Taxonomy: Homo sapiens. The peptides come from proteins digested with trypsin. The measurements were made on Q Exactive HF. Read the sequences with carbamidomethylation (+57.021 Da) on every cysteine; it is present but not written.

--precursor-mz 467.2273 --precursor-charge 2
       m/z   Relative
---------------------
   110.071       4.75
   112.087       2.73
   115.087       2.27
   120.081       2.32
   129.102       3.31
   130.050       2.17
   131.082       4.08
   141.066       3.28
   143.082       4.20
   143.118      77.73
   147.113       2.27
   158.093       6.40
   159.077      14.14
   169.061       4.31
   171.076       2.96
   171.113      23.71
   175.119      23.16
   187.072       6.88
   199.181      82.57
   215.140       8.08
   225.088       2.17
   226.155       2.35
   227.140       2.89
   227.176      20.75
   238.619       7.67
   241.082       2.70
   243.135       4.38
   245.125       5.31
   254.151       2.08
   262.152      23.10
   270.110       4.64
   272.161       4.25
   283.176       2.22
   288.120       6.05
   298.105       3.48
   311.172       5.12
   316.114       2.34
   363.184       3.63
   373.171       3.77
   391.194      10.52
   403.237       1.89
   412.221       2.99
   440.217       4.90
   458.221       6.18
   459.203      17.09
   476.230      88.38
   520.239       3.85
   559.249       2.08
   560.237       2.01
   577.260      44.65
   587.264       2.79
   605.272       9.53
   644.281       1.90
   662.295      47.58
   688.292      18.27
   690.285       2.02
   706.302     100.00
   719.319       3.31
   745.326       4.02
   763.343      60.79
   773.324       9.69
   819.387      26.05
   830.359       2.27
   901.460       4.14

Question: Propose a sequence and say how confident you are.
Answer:
1. GLTGEP(+15.99)GMR (prob. 85%)

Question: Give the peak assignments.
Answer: 175.12 y1, 363.18 y3, 476.23 y4, 238.62 y4²⁺, 605.27 y5, 662.30 y6, 763.34 y7, 171.11 b2, 272.16 b3, 158.09 y1-NH3, 458.22 y4-H2O, 459.20 y4-NH3, 587.26 y5-H2O, 644.28 y6-H2O, 745.33 y7-H2O, 373.17 y7-H2O²⁺, 254.15 b3-H2O, 311.17 b4-H2O, 440.22 b5-H2O, 143.12 a2, 131.08 internal TG-CO, 141.07 internal TG-H2O, 143.08 internal P(+15.99)G-CO, 159.08 internal TG, 169.06 internal GE-H2O, 171.08 internal P(+15.99)G, 187.07 internal GE, 215.14 internal LT, 270.11 internal TGE-H2O, 288.12 internal TGE, 112.09 immonium R-NH3

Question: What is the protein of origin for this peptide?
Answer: Collagen alpha-1(XVII) chain (COL17A1, Q9UMD9), residues 719 to 727.

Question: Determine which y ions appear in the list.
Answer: y1, y3, y4, y5, y6 and y7.